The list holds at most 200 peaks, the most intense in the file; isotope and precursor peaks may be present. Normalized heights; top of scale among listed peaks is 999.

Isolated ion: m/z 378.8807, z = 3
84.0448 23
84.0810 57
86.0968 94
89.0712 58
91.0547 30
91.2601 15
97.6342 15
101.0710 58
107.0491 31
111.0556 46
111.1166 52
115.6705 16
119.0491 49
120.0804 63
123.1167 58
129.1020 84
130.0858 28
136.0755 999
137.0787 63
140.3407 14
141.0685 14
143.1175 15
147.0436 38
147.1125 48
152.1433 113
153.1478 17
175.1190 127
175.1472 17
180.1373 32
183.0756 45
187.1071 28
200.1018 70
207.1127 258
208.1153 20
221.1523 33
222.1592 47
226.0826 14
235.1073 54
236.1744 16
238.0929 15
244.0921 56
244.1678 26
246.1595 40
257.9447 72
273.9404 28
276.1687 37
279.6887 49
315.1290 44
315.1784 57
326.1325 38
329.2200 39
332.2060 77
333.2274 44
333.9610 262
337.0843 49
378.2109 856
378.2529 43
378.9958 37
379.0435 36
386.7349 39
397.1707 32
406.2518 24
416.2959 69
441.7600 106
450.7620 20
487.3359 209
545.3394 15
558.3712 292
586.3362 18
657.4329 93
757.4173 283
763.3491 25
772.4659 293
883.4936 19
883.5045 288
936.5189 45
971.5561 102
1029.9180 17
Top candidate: YAQDVAALKR
Probability: 99%
Modified residues: none
Monoisotopic mass: 1133.6193 Da
Intensity explained: 53%
Protein match: Protein involved in gliding motility SprD (SAMN05444388_108159, A0A1M5RII7)
Species: Flavobacterium johnsoniae
Fragment annotation:
84.0448: imm Q-NH3
84.0810: imm K-NH3
86.0968: imm L/I
101.0710: imm Q
136.0755: imm Y
137.0787: imm Y iso1
175.1190: y1+
200.1018: internal AQ
207.1127: a2+
208.1153: a2+ iso1
235.1073: b2+
244.0921: internal QD
244.1678: y4++
279.6887: y5++
315.1290: internal AQD
329.2200: y6++
386.7349: y7++
416.2959: y3+
441.7600: y8-H2O++
450.7620: y8++
487.3359: y4+
558.3712: y5+
657.4329: y6+
772.4659: y7+
883.5045: y8-NH3+
971.5561: y9+

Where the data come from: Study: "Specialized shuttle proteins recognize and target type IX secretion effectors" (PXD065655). The sample is from Flavobacterium johnsoniae. Proteolysis: trypsin. Instrument = Q Exactive Plus. Fragment peaks have been charge-reduced to 1+ wherever their charge could be determined.